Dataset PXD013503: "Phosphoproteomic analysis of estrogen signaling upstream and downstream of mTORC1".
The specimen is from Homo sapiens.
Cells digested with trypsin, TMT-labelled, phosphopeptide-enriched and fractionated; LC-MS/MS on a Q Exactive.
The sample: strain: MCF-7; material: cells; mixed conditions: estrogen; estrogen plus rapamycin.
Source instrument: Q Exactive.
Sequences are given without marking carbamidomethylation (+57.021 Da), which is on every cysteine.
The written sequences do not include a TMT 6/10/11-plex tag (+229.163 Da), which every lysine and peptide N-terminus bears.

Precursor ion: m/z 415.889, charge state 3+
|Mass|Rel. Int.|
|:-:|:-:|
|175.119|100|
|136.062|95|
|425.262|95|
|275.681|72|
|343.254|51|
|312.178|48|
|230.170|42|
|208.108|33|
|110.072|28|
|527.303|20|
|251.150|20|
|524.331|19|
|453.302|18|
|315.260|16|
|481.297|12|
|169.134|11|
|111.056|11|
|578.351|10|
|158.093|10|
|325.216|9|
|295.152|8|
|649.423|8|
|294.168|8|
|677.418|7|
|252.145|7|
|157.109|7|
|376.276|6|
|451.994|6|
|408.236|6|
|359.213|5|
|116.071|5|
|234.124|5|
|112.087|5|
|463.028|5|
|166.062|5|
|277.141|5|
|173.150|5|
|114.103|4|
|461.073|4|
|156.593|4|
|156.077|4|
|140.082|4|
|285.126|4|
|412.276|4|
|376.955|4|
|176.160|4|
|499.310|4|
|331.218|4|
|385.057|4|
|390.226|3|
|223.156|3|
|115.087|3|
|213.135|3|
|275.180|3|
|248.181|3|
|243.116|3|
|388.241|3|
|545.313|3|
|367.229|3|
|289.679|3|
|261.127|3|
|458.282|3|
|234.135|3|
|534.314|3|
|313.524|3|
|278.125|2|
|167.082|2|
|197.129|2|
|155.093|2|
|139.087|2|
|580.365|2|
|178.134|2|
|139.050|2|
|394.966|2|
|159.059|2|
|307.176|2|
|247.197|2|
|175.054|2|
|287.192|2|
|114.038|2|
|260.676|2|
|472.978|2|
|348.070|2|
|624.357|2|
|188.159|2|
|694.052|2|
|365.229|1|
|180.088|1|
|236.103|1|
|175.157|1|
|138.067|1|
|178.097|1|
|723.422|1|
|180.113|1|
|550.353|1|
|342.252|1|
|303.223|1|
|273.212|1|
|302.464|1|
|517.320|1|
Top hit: DLS(+79.97)PVIHR
Conf.: 99%
Elemental formula: C49[13C]4H90N14[15N]O17P | Species: Homo sapiens | Order not fixed by the main ion series: D1-L2, S3-P4
Marked peaks: immonium H (110.072), immonium R-NH3 (112.087), y2^2+ (156.593), y1-H2O (157.109), y1-NH3 (158.093), y1 (175.119), y3^2+ (213.135), whole tag (230.170), y2-H2O (294.168), y2-NH3 (295.152), y2 (312.178), y3-NH3 (408.236), y3 (425.262), b2 (458.282), y4 (524.331), b3-H3PO4 (527.303), b4-H3PO4 (624.357), b5-H3PO4 (723.422)